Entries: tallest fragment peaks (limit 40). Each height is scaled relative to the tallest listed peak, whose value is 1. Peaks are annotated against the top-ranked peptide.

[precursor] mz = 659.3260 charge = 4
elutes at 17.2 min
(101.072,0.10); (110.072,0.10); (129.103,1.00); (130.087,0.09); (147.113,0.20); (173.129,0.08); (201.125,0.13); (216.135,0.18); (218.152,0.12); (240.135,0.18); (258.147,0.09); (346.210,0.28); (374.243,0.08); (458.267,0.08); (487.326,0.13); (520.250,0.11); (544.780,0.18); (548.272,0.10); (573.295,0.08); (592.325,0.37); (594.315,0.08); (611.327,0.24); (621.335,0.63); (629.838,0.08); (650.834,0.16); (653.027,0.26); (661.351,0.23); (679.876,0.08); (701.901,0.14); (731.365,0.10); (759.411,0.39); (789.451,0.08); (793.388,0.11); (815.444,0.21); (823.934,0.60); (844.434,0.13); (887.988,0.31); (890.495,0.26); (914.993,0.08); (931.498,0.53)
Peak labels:
y1 147.113
y2 218.152
y4 374.243
y5 487.326
y15 3+ 548.272
b2 258.147
y1-H2O 129.103
y1-NH3 130.087
y2-NH3 201.125
b2-H2O 240.135
imm(Q) 101.072
imm(H) 110.072
Interpretation: EKFSEKNESGM[+15.9949]QWADQHVIGVAK, 90%
Mods: oxidation on M11
Calculated mass: 2633.2544 Da
Mass error: +7.8 ppm
Bond coverage: 6 of 22
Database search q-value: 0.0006
Neutral mass: 2633.275 Da
Further peaks fit a co-eluting peptide: ISKEDAEALKTKLSDAGAK/3 at m/z 659.03, with y4 346.210, b4 458.267, b5 573.295, y7 661.351, y8 789.451, y9 890.495

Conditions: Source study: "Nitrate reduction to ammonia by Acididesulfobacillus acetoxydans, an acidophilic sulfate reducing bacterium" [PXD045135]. The sample was sourced from Acididesulfobacillus acetoxydans. Recorded for this sample: strain: DSM 29876; material: cells; medium: anoxic basal medium with glycerol and yeast extract; time: mid-exponential phase; treatment: nitrate as electron acceptor (20 mM nitrate). The protease here was trypsin. Precursors were fragmented using HCD; instrument: Orbitrap Exploris 480.